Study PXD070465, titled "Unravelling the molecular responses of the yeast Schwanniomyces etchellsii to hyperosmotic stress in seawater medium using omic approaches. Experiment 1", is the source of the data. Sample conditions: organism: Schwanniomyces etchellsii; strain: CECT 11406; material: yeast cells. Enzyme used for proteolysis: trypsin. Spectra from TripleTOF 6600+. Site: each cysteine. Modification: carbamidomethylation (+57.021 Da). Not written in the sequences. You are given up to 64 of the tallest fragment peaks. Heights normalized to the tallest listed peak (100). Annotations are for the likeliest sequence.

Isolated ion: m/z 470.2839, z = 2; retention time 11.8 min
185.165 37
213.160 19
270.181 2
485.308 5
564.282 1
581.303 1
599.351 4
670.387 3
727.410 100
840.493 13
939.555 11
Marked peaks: 485.308 y5, 599.351 y6 +N, 670.387 y7 +A, 727.410 y8 +G, 840.493 y9 +I, 213.160 b2 +VI, 270.181 b3 +G, 185.165 a2, 939.555 prec
Candidate sequences:
1. VIGANPGALK - firm
Mods: none; Matched intensity: 99%; Bonds covered: 5 of 9; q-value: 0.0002; Precursor neutral mass: 938.553 Da